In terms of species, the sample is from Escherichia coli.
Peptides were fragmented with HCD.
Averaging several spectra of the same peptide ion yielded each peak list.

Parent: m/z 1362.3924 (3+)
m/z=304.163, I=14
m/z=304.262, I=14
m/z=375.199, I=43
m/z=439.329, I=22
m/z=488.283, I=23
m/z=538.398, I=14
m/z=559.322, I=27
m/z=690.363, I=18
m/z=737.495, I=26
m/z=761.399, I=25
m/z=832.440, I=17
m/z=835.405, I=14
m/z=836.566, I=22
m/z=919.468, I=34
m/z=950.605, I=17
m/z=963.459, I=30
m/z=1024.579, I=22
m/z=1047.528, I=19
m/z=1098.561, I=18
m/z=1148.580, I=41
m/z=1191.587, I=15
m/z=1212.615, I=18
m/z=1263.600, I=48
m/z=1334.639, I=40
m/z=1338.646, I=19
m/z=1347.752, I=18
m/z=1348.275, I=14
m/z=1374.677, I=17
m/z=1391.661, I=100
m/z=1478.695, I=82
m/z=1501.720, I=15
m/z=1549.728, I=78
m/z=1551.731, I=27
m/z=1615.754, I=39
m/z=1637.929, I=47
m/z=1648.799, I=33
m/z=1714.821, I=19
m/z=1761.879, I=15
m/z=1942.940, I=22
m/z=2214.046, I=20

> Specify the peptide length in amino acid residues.
The peptide is 39 residues long.

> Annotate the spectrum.
y14 (1391.661), y15 (1478.695), y16 (1549.728), y12 (1263.600), b15 (1637.929), y3 (375.199), y11 (1148.580), y13 (1334.639), y9 (919.468), y17 (1648.799), y5 (559.322), b7 (737.495), y7 (761.399), y4 (488.283), b19^2 (1024.579), b4 (439.329), b8 (836.566), y10 (1047.528), b25^2 (1347.752), y6 (690.363), y8 (832.440), b9 (950.605), y18 (1761.879), b5 (538.398), b25^2 M+1 (1348.275), y2 (304.163)

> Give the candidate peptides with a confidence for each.
1. LVLLVQAVNPEFKADPVVDIYLVASGADTQSAAMALAER (prob. 0.99)

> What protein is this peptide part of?
Histidine--tRNA ligase (hisS, P60906), residues 312 to 350.

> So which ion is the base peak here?
The ion observed at m/z 1391.661 is y14. It represents the last 14 residues (GADTQSAAMALAER), charge 1+.

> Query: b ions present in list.
b4, b5, b7, b8, b9, b15, b19 and b25.

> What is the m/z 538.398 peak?
m/z 538.398 represents b5, namely the first 5 residues (LVLLV), charge 1+.